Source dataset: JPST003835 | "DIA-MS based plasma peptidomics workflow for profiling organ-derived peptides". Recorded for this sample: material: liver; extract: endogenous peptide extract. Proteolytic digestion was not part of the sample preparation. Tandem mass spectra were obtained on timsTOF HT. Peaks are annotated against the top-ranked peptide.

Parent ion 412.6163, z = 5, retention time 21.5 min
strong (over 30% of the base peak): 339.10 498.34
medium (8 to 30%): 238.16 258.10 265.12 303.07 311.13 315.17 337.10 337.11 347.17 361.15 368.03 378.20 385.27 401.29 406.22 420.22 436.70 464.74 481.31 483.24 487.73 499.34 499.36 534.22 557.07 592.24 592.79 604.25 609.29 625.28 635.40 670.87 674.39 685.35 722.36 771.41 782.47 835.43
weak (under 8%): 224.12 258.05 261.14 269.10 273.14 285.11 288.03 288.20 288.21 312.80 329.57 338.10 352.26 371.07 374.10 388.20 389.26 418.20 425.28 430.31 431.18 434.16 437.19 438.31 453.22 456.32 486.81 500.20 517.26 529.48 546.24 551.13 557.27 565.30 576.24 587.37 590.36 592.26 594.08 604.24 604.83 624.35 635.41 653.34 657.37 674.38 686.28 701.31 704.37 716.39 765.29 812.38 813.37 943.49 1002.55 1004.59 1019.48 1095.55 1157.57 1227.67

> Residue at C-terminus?
Arginine, R.

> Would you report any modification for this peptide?
No modifications to list.

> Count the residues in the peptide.
The peptide has 17 residues.

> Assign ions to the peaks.
| m/z | ion |
|---|---|
| 288.20 | y2 +LR |
| 401.29 | y3 +L |
| 498.34 | y4 +P |
| 635.40 | y5 +H |
| 782.47 | y6 +F |
| 1002.55 | y8 +GY |
| 534.22 | b4 |
| 311.13 | b5^2 +S |
| 481.31 | y4-NH3 |
| 604.83 | y10-H2O^2 |
| 315.17 | internal QSV |

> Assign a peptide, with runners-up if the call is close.
MHHQSVLHSGYFHPLLR (almost certain, 99%)

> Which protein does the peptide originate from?
Delta-aminolevulinic acid dehydratase (Alad, P10518), residues 1 to 17.